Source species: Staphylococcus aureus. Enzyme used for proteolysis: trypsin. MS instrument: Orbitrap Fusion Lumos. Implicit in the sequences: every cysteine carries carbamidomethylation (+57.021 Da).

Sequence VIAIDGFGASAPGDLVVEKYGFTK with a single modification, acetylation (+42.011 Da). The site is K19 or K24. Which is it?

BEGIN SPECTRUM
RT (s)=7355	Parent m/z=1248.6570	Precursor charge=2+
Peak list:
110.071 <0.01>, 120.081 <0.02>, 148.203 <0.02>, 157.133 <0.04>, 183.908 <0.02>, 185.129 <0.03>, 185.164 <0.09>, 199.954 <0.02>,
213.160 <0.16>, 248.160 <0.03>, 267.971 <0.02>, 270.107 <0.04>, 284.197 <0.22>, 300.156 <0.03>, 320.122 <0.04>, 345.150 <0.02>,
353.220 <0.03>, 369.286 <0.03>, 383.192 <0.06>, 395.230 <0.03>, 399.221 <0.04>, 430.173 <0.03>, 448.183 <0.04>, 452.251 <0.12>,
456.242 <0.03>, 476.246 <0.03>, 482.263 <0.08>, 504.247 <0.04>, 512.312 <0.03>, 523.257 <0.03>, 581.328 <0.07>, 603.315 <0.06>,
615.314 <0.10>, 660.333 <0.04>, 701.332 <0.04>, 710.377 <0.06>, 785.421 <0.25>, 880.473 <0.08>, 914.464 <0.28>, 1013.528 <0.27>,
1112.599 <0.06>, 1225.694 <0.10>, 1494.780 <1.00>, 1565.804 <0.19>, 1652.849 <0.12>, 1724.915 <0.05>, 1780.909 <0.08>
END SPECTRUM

The modification is placed on K19, which gives VIAIDGFGASAPGDLVVEK[+42.0106]YGFTK. y2 at 248.160, y4 at 452.251 and y5 at 615.314 can be matched with the modification on K19, but not with it on K24.

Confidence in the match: very likely, 90%
Annotation: 248.160 = y2, 395.230 = y3, 452.251 = y4, 615.314 = y5, 785.421 = y6, 914.464 = y7, 1013.528 = y8, 1112.599 = y9, 1225.694 = y10, 1494.780 = y13, 1565.804 = y14, 1652.849 = y15, 1780.909 = y17, 213.160 = b2, 284.197 = b3, 512.312 = b5, 185.164 = a2, 157.133 = IA-CO internal, 185.129 = IA internal, 270.107 = PGD internal, 300.156 = EK[+42.0106] internal, 320.122 = DGF internal, 383.192 = PGDL internal, 399.221 = VEK[+42.0106] internal, 482.263 = PGDLV internal, 581.328 = PGDLVV internal, 120.081 = imm(F)